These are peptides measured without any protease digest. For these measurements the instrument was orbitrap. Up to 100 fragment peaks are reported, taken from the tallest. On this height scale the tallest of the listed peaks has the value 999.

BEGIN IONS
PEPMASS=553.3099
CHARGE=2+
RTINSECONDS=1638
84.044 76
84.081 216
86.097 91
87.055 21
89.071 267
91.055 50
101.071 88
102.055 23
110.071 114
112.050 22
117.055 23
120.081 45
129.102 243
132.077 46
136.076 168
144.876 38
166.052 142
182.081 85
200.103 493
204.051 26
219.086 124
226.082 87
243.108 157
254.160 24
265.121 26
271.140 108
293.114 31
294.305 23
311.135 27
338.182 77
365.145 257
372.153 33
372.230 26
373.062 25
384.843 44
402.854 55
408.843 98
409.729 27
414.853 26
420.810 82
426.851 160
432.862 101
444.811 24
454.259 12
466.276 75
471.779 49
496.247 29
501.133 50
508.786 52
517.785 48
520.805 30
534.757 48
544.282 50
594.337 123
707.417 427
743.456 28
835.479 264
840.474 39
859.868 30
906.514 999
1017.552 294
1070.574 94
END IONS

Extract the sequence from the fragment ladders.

The precursor ion at m/z 553.3099 carries charge 2+, so its neutral mass is 1104.605 Da.

y-ion series, C-terminus onward, starting at 19.018 (water plus a proton):
y1 182.081: +163.063 = Y
y2 338.182: +156.101 = R
y3 466.276: +128.094 = K
y4 594.337: +128.061 = Q
y5 707.417: +113.080 = L/I
y6 835.479: +128.062 = Q
y7 906.514: +71.035 = A
Difference between MH+ and the last y ion: 199.10 = a gap consistent with A + Q

b series from the N-terminal end, starting value H+ (1.007):
b2 200.103: +199.096 = a gap consistent with A + Q
b3 271.140: +71.037 = A

Reading, N- to C-terminus: [199.096]AQLQKRY (unresolved stretches are given as masses). I and L are not distinguished.

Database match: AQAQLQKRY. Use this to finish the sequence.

AQ accounts for the 199.096 gap (calc. 199.096).
Peptide mass: 1104.604 Da (calculated).

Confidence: firm, 99%
Peak identities: Q-NH3 immonium (84.044); K-NH3 immonium (84.081); L/I immonium (86.097); Q immonium (101.071); Y immonium (136.076); y(1) (182.081); b(2) (200.103); b(3) (271.140); y(2) (338.182); y(6)-NH3(2+) (409.729); b(8)-NH3(2+) (454.259); y(3) (466.276); y(8)(2+) (517.785); y(4) (594.337); y(5) (707.417); y(6) (835.479); y(7) (906.514); y(8)-NH3 (1017.552)